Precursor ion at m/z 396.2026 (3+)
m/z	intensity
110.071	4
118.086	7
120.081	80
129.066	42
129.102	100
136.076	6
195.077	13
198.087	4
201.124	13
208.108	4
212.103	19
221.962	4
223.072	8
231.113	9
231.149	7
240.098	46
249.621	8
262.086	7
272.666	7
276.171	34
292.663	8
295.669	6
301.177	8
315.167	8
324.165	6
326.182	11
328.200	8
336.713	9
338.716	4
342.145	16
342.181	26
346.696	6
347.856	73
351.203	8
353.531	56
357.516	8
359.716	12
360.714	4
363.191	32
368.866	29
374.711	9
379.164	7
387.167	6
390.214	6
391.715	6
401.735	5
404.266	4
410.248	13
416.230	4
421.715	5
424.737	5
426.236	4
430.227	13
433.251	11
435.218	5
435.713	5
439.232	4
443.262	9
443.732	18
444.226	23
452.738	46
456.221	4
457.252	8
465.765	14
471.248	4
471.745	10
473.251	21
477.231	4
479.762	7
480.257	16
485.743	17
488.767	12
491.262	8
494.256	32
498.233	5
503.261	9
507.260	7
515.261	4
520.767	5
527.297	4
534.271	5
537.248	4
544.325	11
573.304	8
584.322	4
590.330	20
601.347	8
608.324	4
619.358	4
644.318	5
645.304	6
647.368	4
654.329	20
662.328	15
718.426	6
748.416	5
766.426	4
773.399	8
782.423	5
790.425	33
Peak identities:
118.086 y1
120.081 imm. F
201.124 y2-CH4SO
240.098 b2-H2O
315.167 y3-CH4SO
359.716 y6-CH4SO^2
379.164 y3
387.167 b3-H2O
390.214 int(FKN)
391.715 y6^2
404.266 int(KFK)
443.262 y4-CH4SO
452.738 b7-H2O^2
507.260 y4
515.261 b4-H2O
520.767 y8-NH3^2
537.248 int(FKNM[+15.9949])
590.330 y5-CH4SO
654.329 y5
662.328 b5-H2O
718.426 y6-CH4SO
782.423 y6
790.425 b6-H2O
Call: EQFKFKNM[+15.9949]V
Confidence in the match: confident
PTMs: oxidation on M8; Theoretical neutral mass: 1185.5852 Da; Precursor mass error: +0.6 ppm; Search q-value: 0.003; Protein's organism: Homo sapiens; Measured neutral mass: 1185.586 Da

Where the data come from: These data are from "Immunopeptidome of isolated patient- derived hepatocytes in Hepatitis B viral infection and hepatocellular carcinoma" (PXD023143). The material is from Homo sapiens. Experimental condition: extract: HLA-I bound peptides (immunoprecipitation). Note that the peptides were measured with no protease digestion. The fragmentation method was HCD, and the measurements were made on Orbitrap Fusion Lumos.